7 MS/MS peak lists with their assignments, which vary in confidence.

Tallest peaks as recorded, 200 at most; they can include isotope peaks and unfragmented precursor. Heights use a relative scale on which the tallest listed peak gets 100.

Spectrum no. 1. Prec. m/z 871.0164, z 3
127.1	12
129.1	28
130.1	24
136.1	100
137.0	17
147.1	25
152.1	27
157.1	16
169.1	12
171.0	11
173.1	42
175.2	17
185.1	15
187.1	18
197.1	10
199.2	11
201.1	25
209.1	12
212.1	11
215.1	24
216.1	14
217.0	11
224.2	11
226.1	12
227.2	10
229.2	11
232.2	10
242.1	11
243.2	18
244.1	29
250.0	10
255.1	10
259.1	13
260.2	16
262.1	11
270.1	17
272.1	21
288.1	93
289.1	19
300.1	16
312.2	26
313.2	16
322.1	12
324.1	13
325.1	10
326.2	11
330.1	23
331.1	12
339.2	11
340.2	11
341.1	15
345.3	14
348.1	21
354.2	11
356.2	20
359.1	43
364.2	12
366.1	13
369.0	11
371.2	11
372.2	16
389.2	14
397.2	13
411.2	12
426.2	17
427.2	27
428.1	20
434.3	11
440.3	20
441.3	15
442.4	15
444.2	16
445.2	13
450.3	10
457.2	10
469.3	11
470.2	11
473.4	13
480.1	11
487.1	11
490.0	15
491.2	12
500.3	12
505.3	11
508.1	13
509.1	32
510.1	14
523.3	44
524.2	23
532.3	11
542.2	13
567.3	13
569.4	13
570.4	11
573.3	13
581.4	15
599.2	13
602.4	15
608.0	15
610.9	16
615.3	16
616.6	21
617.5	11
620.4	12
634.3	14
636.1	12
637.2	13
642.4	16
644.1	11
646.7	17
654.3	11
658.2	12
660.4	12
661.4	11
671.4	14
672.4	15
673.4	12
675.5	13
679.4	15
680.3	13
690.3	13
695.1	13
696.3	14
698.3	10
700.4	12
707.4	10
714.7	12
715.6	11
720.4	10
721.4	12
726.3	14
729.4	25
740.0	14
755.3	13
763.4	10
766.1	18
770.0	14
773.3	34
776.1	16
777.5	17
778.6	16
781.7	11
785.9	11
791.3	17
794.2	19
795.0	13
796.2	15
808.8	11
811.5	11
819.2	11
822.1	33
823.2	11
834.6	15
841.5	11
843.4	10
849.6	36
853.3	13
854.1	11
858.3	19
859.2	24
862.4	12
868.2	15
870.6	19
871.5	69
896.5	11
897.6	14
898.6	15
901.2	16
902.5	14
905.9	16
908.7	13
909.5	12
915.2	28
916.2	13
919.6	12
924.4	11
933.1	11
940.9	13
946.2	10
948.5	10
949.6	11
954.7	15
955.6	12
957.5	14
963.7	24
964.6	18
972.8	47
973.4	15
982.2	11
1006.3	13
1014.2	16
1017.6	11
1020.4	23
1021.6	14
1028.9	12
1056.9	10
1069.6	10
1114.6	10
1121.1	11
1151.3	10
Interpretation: DGDALDLEESSS(ph)S(ph)EHAERPPGPR
Confidence: 0.20
Competing matches: DGDALDLEES(ph)S(ph)SSEHAERPPGPR (confidence 0.20); DGDALDLEES(ph)SSS(ph)EHAERPPGPR (confidence 0.20); DGDALDLEES(ph)SS(ph)SEHAERPPGPR (confidence 0.15)
Annotation for the first candidate: y1 at 175.2, y2 at 272.1, y4 at 426.2, y5 at 523.3, y6 at 679.4, y9²⁺ at 509.1, b2 at 173.1, b3 at 288.1, b4 at 359.1, b7 at 700.4

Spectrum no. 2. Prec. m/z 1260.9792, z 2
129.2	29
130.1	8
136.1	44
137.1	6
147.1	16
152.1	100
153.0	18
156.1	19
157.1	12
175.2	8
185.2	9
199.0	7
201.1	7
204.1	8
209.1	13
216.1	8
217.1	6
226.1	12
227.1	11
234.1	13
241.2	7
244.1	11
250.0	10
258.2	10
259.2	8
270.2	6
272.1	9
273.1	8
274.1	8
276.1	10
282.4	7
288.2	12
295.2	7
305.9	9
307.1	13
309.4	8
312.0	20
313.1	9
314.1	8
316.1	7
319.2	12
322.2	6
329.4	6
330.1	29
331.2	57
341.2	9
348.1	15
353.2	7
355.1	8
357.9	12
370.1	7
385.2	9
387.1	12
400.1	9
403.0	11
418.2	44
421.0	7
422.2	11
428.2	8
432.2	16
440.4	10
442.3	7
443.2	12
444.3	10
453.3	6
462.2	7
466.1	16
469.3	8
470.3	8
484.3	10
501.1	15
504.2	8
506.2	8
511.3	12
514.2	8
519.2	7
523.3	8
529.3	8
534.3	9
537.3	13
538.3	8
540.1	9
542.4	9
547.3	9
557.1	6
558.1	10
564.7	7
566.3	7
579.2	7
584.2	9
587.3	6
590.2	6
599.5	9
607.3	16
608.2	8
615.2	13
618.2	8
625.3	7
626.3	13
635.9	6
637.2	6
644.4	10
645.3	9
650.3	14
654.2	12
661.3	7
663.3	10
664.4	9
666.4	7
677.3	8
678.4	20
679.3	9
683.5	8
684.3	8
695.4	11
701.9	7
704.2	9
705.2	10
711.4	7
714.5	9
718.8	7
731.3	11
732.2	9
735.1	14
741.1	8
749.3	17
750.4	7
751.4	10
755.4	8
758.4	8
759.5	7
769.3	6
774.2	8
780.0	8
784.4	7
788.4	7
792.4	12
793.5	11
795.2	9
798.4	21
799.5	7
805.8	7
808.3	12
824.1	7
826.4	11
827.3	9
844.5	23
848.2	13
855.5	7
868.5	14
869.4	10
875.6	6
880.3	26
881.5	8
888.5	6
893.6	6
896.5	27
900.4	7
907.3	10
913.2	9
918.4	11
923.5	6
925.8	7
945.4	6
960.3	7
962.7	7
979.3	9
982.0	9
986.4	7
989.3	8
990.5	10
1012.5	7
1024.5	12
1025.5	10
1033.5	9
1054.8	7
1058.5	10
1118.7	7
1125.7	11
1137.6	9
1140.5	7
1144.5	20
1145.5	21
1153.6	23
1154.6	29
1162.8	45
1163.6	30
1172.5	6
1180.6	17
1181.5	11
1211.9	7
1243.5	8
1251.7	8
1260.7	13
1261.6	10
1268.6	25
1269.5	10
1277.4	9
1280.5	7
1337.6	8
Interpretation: RTEGYAAFQEDS(ph)S(ph)GDEAESPSK
Confidence: 0.60
Competing matches: RTEGYAAFQEDS(ph)SGDEAES(ph)PSK (confidence 0.20); RTEGYAAFQEDSS(ph)GDEAES(ph)PSK (confidence 0.15)
Annotation for the first candidate: y1 at 147.1, y2 at 234.1, y3 at 331.2, y4 at 418.2, y5 at 547.3, b2 at 258.2, b3 at 387.1, b5 at 607.3, b6 at 678.4, b8 at 896.5, b9 at 1024.5, b10 at 1153.6, b11 at 1268.6, y2-H2O at 216.1, y5-H2O at 529.3, b2-NH3 at 241.2, b5-NH3 at 590.2, b6-NH3 at 661.3, b7-H2O at 731.3, b12-H3PO4 at 1337.6, a5 at 579.2, a6 at 650.3, a1 or y1-H2O at 129.2, b7 or y13²⁺ at 749.3, imm(Y) at 136.1, b5+i at 608.2, b6+i at 679.3, b11+i at 1269.5

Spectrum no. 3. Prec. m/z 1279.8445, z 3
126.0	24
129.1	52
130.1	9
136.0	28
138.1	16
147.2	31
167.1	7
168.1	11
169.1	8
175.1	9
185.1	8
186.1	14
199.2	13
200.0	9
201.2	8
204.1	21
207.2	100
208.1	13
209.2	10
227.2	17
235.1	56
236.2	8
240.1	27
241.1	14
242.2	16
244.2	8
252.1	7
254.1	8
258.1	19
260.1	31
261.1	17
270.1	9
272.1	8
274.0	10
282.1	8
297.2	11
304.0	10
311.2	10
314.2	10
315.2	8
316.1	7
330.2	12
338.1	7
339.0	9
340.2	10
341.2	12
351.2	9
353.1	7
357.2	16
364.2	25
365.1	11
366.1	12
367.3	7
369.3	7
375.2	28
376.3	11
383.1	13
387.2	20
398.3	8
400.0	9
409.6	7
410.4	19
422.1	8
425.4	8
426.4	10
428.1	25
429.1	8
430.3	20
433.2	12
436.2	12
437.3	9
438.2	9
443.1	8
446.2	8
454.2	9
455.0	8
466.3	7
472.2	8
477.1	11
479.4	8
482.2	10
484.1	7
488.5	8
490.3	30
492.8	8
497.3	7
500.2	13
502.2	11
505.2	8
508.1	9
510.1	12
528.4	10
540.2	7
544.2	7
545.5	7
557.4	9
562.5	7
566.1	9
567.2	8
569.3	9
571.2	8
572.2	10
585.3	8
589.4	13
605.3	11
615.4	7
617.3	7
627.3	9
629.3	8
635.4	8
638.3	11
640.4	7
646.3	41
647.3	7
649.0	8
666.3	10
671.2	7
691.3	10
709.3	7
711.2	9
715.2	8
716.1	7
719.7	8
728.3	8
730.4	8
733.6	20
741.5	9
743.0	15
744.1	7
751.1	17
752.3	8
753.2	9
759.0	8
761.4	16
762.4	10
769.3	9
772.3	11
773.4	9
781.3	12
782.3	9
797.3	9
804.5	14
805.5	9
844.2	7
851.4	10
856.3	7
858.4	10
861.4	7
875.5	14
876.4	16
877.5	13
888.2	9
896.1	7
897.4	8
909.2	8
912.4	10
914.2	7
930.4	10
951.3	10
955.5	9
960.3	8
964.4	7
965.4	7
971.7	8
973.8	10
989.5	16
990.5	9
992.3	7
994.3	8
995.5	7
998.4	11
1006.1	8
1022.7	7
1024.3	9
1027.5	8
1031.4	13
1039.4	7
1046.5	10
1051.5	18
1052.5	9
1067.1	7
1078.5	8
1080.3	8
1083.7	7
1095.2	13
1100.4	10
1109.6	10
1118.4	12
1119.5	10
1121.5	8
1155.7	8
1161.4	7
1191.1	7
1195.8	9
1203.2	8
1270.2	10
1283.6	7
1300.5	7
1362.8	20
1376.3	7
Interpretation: no peptide assigned

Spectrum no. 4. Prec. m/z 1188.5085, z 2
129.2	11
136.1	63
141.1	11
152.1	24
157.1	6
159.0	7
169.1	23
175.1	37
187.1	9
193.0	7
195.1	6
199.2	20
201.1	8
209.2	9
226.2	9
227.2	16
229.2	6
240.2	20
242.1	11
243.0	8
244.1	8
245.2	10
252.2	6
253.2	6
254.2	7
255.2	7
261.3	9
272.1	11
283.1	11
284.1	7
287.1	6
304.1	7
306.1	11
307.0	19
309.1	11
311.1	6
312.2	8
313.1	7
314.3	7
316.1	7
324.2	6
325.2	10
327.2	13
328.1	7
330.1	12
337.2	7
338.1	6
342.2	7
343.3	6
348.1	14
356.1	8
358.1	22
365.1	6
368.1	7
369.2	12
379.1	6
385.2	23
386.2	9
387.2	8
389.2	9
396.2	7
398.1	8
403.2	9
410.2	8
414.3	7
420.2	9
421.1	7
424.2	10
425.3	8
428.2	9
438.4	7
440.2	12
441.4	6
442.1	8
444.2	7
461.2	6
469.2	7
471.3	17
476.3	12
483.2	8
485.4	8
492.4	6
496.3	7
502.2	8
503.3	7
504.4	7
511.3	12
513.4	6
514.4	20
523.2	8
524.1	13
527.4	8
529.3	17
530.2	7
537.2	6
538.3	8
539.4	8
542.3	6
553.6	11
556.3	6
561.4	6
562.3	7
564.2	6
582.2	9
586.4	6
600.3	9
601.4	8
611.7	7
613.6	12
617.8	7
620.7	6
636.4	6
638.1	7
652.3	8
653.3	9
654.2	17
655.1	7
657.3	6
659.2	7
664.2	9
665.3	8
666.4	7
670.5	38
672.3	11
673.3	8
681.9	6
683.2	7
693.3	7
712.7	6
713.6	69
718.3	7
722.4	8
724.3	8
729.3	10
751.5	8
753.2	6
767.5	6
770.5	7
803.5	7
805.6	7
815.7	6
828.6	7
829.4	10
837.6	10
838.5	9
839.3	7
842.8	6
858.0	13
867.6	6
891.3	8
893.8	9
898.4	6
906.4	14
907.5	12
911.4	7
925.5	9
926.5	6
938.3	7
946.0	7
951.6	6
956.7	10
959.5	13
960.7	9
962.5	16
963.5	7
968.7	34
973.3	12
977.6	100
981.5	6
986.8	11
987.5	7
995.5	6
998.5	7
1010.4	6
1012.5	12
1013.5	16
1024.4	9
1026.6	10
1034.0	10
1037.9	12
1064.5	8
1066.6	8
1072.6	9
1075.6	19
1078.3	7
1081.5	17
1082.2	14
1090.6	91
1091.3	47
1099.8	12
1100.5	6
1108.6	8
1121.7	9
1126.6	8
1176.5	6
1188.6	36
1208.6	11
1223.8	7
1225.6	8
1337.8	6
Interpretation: LLPAASS(ph)DAESGTGSS(ph)DREPIR
Confidence: 0.30
Competing matches: LLPAASS(ph)DAESGTGS(ph)SDREPIR (confidence 0.15); LLPAAS(ph)SDAESGTGSS(ph)DREPIR (confidence 0.15); LLPAASS(ph)DAESGT(ph)GSSDREPIR (confidence 0.10)
Annotation for the first candidate: y1 at 175.1, y3 at 385.2, y4 at 514.4, y5 at 670.5, y20²⁺ at 1075.6, b2 at 227.2, b3 at 324.2, b9 at 906.4, y1-H2O at 157.1, y4-H2O at 496.3, y6-H2O at 767.5, y9-H3PO4 at 998.5, b2-H2O at 209.2, b11-H3PO4 at 1024.4, b12-H3PO4 at 1081.5, a2 at 199.2, a5 at 438.4

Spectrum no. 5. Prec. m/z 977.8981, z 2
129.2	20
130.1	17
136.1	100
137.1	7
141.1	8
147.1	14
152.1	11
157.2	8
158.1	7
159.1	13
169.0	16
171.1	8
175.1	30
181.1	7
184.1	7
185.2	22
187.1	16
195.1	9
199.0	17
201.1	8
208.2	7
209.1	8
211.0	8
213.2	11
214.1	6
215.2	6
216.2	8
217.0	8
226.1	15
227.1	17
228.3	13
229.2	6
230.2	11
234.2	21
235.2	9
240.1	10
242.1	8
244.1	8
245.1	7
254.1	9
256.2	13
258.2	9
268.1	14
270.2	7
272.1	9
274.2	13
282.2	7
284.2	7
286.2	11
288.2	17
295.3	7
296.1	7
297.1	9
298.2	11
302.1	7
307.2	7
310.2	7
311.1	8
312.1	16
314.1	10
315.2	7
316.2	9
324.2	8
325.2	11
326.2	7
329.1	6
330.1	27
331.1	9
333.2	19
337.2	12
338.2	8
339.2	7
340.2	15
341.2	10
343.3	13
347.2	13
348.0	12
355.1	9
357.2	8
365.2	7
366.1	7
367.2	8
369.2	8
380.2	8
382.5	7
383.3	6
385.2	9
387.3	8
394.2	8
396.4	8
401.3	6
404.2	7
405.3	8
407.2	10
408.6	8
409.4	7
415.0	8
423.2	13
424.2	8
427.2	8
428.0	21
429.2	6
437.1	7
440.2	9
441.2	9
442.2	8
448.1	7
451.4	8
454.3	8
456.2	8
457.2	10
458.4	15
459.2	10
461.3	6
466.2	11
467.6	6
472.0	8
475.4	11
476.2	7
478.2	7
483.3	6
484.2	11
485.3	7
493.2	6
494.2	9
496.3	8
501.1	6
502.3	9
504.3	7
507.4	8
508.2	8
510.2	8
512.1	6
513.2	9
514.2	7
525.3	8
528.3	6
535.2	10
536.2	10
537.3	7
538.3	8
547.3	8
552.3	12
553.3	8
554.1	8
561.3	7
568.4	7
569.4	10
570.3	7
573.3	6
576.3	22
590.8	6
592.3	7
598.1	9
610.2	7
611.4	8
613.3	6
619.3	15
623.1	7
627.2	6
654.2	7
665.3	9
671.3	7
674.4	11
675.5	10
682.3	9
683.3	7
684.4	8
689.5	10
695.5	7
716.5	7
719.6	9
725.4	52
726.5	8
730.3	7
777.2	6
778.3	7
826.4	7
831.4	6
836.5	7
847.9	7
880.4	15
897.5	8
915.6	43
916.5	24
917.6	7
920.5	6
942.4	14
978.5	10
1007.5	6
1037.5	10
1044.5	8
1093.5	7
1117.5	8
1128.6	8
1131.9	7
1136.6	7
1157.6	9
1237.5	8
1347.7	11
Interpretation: VSS(ph)SS(ph)SESEPELTQLSK
Confidence: 0.20
Competing matches: VSSS(ph)S(ph)SESEPELTQLSK (confidence 0.15); VSS(ph)S(ph)SSESEPELTQLSK (confidence 0.10); VSSS(ph)SSES(ph)EPELTQLSK (confidence 0.10)
Annotation for the first candidate: y1 at 147.1, y2 at 234.2, y3 at 347.2, y4 at 475.4, y5 at 576.3, y6 at 689.5, y8 at 915.6, y8²⁺ at 458.4, y9 at 1044.5, y12 at 1347.7, y12²⁺ at 674.4, b2 at 187.1, y2-H2O at 216.2, y8-H2O at 897.5, b2-H2O at 169.0, b3-H3PO4 at 256.2, b4-H2O at 423.2, b5-H3PO4 at 510.2, a2 at 159.1, y8+i at 916.5

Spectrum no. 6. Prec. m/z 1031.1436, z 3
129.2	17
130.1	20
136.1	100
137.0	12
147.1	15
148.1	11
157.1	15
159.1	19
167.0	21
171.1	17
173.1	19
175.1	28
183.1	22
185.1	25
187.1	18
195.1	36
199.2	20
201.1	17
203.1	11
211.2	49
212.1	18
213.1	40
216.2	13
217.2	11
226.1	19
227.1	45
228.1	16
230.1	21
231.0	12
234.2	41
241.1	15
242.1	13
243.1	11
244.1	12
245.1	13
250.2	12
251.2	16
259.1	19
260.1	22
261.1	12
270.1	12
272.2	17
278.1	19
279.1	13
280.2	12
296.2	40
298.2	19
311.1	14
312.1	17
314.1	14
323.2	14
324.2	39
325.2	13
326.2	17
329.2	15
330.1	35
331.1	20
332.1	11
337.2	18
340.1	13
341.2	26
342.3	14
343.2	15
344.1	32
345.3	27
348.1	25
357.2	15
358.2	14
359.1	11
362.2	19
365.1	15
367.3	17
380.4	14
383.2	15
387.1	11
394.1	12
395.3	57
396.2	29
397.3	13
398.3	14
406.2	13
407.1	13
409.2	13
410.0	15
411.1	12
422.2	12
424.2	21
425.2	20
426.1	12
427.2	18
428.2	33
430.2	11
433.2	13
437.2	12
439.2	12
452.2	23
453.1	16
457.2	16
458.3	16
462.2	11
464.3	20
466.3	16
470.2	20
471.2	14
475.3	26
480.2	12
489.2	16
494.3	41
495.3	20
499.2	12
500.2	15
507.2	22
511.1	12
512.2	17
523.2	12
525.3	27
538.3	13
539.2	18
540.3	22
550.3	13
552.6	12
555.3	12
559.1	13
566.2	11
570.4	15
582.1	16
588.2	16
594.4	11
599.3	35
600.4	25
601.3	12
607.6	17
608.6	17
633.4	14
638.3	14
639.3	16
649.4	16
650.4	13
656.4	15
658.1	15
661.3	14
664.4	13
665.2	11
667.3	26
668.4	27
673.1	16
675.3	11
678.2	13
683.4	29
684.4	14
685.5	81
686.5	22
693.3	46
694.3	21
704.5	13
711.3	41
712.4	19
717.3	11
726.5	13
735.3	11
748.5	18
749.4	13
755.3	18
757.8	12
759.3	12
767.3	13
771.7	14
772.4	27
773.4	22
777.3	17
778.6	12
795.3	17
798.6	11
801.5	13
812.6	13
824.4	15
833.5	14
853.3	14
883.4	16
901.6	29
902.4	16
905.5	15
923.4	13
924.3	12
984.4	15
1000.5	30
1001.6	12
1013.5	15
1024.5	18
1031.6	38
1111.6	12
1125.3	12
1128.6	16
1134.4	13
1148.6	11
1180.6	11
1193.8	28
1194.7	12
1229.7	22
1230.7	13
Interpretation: GHTQTWPDTSS(ph)PEVMQTQVESPLLQSK
Confidence: 0.65
Competing matches: GHTQTWPDTS(ph)SPEVMQTQVESPLLQSK (confidence 0.25)
Annotation for the first candidate: y1 at 147.1, y2 at 234.2, y3 at 362.2, y4 at 475.3, y6 at 685.5, y7 at 772.4, y8 at 901.6, y9 at 1000.5, y10 at 1128.6, y11 at 1229.7, b2 at 195.1, b3 at 296.2, b4 at 424.2, b5 at 525.3, b6 at 711.3, b9 at 1024.5, b3-H2O at 278.1, b4-H2O at 406.2, b6-H2O at 693.3, b11-H3PO4 at 1180.6, imm(W) at 159.1, y6+i at 686.5, b6+i at 712.4, y8+i at 902.4, y9+i at 1001.6, y11+i at 1230.7

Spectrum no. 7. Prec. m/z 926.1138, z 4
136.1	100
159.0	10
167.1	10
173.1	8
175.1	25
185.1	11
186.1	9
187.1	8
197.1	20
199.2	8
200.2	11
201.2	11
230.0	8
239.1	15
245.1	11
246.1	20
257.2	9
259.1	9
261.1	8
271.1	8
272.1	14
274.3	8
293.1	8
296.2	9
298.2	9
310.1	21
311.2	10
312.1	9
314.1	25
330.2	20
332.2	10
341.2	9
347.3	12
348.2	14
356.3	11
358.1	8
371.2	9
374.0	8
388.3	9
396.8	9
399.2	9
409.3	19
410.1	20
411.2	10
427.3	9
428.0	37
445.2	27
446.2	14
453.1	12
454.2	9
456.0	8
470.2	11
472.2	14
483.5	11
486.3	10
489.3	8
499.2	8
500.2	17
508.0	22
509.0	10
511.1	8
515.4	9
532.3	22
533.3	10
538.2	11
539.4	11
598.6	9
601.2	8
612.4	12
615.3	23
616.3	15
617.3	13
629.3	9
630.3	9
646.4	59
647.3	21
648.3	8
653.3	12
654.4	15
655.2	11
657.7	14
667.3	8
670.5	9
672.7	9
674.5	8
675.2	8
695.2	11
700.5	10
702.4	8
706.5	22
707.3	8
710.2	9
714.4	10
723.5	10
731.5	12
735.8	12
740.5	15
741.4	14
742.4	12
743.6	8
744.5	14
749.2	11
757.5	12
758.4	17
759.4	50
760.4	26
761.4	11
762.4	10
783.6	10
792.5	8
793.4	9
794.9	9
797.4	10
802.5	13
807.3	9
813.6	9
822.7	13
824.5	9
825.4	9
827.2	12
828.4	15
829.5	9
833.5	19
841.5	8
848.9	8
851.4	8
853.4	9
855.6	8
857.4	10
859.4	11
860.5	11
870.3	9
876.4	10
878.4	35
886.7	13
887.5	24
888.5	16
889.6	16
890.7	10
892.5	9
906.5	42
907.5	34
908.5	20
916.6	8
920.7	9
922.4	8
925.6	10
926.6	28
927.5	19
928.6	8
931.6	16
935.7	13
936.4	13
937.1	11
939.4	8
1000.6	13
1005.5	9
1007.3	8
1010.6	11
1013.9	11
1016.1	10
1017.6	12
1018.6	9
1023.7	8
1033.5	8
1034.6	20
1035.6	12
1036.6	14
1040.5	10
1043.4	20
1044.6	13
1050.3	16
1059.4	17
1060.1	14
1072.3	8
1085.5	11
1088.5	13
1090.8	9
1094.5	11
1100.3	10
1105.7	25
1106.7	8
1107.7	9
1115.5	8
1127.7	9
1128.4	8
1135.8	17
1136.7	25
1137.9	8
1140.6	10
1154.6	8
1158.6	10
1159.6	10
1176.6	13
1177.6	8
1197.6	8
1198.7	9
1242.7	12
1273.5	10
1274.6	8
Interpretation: VREDDEDS(ph)DDDGS(ph)DEEIDESLAAQFLNSGNVR
Confidence: 0.65
Competing matches: VREDDEDS(ph)DDDGSDEEIDES(ph)LAAQFLNSGNVR (confidence 0.20); VREDDEDSDDDGS(ph)DEEIDES(ph)LAAQFLNSGNVR (confidence 0.10)
Annotation for the first candidate: y1 at 175.1, y2 at 274.3, y3 at 388.3, y4 at 445.2, y5 at 532.3, y6 at 646.4, y7 at 759.4, y8 at 906.5, y9 at 1034.6, y10 at 1105.7, y11 at 1176.6, b4 at 500.2, b5 at 615.3, b7 at 859.4, b7-H2O at 841.5, b9-H3PO4 at 1043.4, b11-H3PO4 at 1273.5, b19-H2O²⁺ at 1154.6, y5+i at 533.3, y6+i at 647.3, y7+i at 760.4, y9+i at 1035.6, y10+i at 1106.7, y11+i at 1177.6, b11-H3PO4+i at 1274.6

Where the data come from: The biological material was derived from Mus musculus. Note that the instrument was Orbitrap Fusion Lumos. Low-resolution MS/MS; allow 0.5 m/z on fragment masses.